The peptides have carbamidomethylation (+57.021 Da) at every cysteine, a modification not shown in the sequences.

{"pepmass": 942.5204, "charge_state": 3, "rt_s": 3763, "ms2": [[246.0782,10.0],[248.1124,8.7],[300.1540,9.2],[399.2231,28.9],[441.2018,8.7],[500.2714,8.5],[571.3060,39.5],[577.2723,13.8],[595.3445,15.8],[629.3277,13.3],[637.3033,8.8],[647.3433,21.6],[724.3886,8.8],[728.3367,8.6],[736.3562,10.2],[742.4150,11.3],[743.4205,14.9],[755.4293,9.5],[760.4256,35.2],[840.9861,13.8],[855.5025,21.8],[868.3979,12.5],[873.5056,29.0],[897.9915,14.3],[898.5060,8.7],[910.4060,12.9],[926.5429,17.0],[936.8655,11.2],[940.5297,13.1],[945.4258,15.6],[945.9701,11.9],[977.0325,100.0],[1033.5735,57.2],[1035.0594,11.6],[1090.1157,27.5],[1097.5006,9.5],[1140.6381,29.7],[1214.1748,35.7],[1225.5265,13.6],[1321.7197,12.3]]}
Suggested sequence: ALDVFTLLASDGIYITLRGFLNKER [90%]
Chemical formula: C130H209N33O37
Theoretical neutral mass: 2824.5487 Da
Precursor mass error: -3.3 ppm
Backbone bonds with an ion: 8 of 24
Precursor neutral mass: 2824.539 Da
Order not fixed by the main ion series: A1-D3, F5-T6, A9-S10, D11-I13, Y14-L21, N22-R25
Assigned peaks: y17++ (977.0325), y18++ (1033.5735), y21++ (1214.1748), b7 (760.4256), b21++ (1140.6381), b8 (873.5056), b4 (399.2231), y19++ (1090.1157), b8-H2O (855.5025), b6 (647.3433), b9-H2O (926.5429), y15++ (897.9915), b6-H2O (629.3277), b7-H2O (742.4150), y12++ (755.4293), b3 (300.1540)

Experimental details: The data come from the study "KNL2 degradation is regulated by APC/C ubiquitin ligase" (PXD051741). Material from Arabidopsis thaliana was analysed. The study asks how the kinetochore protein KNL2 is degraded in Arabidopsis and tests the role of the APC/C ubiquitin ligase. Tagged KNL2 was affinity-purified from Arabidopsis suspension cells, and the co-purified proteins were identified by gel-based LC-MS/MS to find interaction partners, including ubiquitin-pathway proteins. Proteins were proteolysed with trypsin. MS/MS acquired on maXis.